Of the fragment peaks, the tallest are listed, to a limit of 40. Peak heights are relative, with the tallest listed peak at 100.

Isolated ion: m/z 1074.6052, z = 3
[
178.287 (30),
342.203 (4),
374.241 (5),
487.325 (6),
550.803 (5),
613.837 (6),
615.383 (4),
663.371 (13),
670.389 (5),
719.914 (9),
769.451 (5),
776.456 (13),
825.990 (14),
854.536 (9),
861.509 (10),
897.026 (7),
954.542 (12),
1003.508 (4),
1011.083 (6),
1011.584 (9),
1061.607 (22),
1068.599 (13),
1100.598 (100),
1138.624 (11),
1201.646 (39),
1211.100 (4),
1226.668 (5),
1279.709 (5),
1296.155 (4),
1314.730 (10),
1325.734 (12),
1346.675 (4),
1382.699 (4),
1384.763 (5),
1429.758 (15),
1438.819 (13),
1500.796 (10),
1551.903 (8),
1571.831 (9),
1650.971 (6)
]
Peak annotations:
  342.203 b3
  1068.599 p-H2O(3+)
Rank 1: IIDLSAIQDEVILVAADLTPSETAQLNLKK (low)

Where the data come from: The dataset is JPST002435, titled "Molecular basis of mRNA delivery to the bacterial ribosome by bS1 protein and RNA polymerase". Organism of origin: Escherichia coli. Sample conditions: fraction: peptide SEC fraction 6. Proteolysis: trypsin. Measured on Orbitrap Fusion Lumos (HCD).